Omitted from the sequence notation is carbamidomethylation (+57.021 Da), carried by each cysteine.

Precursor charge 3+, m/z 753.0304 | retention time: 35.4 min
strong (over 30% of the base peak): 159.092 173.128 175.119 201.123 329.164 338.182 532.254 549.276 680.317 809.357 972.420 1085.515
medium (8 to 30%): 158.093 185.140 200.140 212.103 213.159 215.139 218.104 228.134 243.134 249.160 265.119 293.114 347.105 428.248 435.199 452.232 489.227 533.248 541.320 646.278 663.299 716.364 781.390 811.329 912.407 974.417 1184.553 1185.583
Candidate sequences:
* SLQVLEGCWVLYEMPNYR | confident, 99%
Modifications: only the fixed ones
Molecular formula: C102H153N25O29S2
Theoretical neutral mass: 2256.0707 Da
Mass error: -0.6 ppm
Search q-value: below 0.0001
From protein: Gamma-crystallin C (Crygc, Q61597)
Residues: 123-140
Species: Mus musculus
Measured neutral mass: 2256.069 Da
Stretches of unproven order: S1-L2, Q3-V4, L5-V10
Ion assignments:
ion	m/z
y1	175.12
y2	338.18
y3	452.23
y4	549.28
y5	680.32
y6	809.36
y7	972.42
y8	1085.52
b2	201.12
b4	428.25
y1-NH3	158.09
y3-NH3	435.20
y3-NH3²⁺	218.10
y4-NH3	532.25
y5-NH3	663.30
a2	173.13
internal QV-CO	200.14
internal PN	212.10
internal VL	213.16
internal LE-CO	215.14
internal QV	228.13
internal LE	243.13
internal YE-CO	265.12
internal YE	293.11
imm. W	159.09

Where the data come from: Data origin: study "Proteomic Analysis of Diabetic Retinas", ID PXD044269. Sample origin: Mus musculus. Experimental condition: strain: C57BL/6J; material: retina; extract: global proteome (no glycan enrichment). The protease here was trypsin. Data were collected on LTQ Orbitrap Velos.